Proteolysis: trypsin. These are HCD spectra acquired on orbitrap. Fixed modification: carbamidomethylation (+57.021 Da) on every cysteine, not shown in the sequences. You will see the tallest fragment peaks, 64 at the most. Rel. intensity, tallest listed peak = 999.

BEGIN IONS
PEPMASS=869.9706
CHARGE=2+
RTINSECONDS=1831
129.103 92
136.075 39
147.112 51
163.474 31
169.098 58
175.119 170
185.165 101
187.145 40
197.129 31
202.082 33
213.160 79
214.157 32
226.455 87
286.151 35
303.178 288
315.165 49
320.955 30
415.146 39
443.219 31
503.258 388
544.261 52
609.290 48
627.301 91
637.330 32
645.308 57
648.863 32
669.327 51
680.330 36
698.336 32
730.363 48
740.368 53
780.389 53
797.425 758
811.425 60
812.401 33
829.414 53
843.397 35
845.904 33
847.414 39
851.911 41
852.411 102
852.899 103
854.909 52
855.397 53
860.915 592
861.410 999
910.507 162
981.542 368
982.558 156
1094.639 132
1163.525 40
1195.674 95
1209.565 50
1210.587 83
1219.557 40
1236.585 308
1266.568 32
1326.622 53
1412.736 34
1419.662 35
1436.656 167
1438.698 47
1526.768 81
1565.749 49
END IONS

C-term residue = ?
Lysine, K.

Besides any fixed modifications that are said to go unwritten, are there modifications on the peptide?
No modification to report.

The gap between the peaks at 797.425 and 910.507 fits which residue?
The gap comes to 113.082. The residue that fits is leucine or isoleucine (L/I), residue mass 113.084.

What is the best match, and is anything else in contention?
VIDDTTIAIPERPGNK
Estimated probability: 99%

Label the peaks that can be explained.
{"147.112": "y1", "797.425": "y7", "910.507": "y8", "981.542": "y9", "1094.639": "y10", "1195.674": "y11", "648.863": "y12(2+)", "1526.768": "y14", "213.160": "b2", "443.219": "b4", "544.261": "b5", "645.308": "b6", "829.414": "b8", "129.103": "y1-H2O", "780.389": "y7-NH3", "627.301": "b6-H2O", "740.368": "b7-H2O", "811.425": "b8-H2O", "185.165": "a2"}